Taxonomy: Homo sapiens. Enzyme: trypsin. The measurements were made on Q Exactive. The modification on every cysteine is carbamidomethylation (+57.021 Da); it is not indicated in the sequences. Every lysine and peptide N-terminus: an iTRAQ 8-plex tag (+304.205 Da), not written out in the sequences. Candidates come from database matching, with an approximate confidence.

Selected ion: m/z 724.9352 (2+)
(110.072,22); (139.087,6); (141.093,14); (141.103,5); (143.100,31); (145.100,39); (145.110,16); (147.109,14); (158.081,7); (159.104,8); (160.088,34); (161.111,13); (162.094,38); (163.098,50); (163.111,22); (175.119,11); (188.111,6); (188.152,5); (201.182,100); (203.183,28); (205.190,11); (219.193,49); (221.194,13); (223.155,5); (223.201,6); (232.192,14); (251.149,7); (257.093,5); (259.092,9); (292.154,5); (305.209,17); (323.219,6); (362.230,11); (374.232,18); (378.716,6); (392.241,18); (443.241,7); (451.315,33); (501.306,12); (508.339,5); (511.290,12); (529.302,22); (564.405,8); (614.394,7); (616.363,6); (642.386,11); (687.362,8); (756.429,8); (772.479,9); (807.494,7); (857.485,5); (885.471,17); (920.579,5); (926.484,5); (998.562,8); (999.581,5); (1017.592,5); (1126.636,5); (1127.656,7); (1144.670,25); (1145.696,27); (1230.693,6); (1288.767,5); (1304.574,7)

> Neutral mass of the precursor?
1447.856 Da, calculated as (m/z − 1.00728) × 2.

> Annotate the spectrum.
451.315 → y1
110.072 → imm. H
529.302 → b2
392.241 → b1
885.471 → b5
511.290 → b2-H2O
501.306 → a2
642.386 → b3
998.562 → b6
756.429 → b4
564.405 → y2
443.241 → b5(2+)
614.394 → a3
807.494 → y4
378.716 → b4(2+)
920.579 → y5

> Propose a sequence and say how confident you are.
SHLNEIK (secure)

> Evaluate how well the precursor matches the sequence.
-3.4 ppm, based on a calculated m/z of 724.9377.

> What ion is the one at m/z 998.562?
mz=998.562; ion=b6; description=the first 6 residues (SHLNEI), charge 1+

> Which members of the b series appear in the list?
b1, b2, b3, b4, b5 and b6.

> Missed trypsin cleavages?
It has none.